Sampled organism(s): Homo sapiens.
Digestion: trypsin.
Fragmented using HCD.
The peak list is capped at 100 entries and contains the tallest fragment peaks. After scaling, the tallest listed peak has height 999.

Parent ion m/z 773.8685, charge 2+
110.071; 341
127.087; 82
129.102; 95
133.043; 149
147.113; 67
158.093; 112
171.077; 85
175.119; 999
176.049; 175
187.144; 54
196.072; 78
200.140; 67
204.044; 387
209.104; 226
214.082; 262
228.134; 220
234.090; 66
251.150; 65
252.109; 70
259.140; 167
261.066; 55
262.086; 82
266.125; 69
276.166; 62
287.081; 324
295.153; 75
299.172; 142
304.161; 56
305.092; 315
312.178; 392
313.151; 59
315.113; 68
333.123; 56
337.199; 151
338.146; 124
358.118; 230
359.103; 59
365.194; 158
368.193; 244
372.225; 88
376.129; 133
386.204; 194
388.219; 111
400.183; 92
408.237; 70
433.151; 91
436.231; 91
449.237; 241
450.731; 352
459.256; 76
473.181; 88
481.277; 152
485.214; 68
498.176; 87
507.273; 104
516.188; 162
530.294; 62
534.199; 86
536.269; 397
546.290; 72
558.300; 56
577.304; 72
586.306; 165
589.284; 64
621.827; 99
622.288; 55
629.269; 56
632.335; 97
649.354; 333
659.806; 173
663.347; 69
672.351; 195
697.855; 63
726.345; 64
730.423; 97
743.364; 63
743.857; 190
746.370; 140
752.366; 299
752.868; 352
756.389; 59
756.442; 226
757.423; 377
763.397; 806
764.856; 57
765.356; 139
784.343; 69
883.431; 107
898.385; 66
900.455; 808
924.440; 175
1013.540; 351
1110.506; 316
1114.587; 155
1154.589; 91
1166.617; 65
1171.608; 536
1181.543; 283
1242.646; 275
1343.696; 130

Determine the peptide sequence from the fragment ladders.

Precursor m/z 773.8685 at 2+ works out to 1545.722 Da neutral mass.

The y ladder begins at 19.018 (water plus a proton) and is read from the C-terminus:
y1 175.119: +156.101 = R
y2 312.178: +137.059 = H
y3 449.237: +137.059 = H
y4 536.269: +87.032 = S
y5 649.354: +113.085 = L/I
y6 763.397: +114.043 = N
y7 900.455: +137.058 = H
y8 1013.540: +113.085 = L/I
y9 1114.587: +101.047 = T
y10 1171.608: +57.021 = G
y11 1242.646: +71.038 = A
y12 1343.696: +101.050 = T
Step from the last y ion to MH+: 203.03 = C(+57.02) with the terminal +43.01

From the N-terminus, the b series, with one proton (1.007) as its origin:
b1 204.044: +203.037 = C(+57.02) with the terminal +43.01
b2 305.092: +101.048 = T
b3 376.129: +71.037 = A
b4 433.151: +57.022 = G
b5 534.199: +101.048 = T
b7 784.343: +250.144 = a mass that would fit H + L/I
b8 898.385: +114.042 = N

Peptide match [Carbamyl]-C[Carbamidomethyl]TAGTLHNLSHHR; calc. mass 1545.722 Da. These steps cannot tell L from I.

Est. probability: 99%
Matched peaks:
110.071 → imm(H)
133.043 → imm(C(cam))
158.093 → y1-NH3
175.119 → y1
176.049 → a1
200.140 → internal NL-CO
204.044 → b1
228.134 → internal NL
251.150 → internal LH
252.109 → internal HN
287.081 → b2-H2O
295.153 → y2-NH3
305.092 → b2
312.178 → y2
358.118 → b3-H2O
365.194 → internal LHN
376.129 → b3
433.151 → b4
449.237 → y3
450.731 → y7^2
507.273 → y8^2
516.188 → b5-H2O
534.199 → b5
536.269 → y4
577.304 → y10-H2O^2
586.306 → y10^2
621.827 → y11^2
629.269 → b6-H2O
649.354 → y5
663.347 → y12-H2O^2
672.351 → y12^2
746.370 → y6-NH3
763.397 → y6
764.856 → precursor-H2O^2
765.356 → precursor-NH3^2
784.343 → b7
883.431 → y7-NH3
898.385 → b8
900.455 → y7
1013.540 → y8
1114.587 → y9
1154.589 → y10-NH3
1171.608 → y10
1242.646 → y11
1343.696 → y12